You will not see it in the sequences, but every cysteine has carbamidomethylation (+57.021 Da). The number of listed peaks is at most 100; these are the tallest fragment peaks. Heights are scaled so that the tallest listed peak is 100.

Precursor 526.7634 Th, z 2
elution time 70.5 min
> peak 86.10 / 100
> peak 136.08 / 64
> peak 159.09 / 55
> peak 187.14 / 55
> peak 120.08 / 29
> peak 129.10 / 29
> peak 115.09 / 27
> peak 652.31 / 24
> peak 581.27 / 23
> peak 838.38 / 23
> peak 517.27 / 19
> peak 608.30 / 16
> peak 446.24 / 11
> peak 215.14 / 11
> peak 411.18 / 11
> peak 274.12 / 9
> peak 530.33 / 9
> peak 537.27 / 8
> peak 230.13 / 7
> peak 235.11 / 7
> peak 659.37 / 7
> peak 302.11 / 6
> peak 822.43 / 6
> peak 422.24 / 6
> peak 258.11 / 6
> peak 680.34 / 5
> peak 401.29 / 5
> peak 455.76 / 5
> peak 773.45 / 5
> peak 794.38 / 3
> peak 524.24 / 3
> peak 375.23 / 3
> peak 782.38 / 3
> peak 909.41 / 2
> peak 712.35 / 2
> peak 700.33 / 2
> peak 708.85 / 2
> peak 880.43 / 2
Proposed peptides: {"TLWAGYGER": "99%"}
Elemental formula: C48H69N13O14
Theoretical neutral mass: 1051.5087 Da
Precursor mass error: +3.4 ppm
Explained intensity: 60%
Cleavages seen: 4 of 8
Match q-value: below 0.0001
Observed mass: 1051.512 Da
Order not shown by the fragments: T1-L2, Y6-R9
Peak labels:
m/z 86.10: imm. L/I
m/z 136.08: imm. Y
m/z 159.09: imm. W
m/z 187.14: a2
m/z 215.14: b2
m/z 411.18: y7-NH3(2+)
m/z 524.24: y4
m/z 581.27: y5
m/z 652.31: y6
m/z 838.38: y7

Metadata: Sample source (organism): Caenorhabditis elegans. The sample: material: whole worms; extract: tryptic digest of worm lysate. Digested with trypsin. The measurements were made on Q Exactive.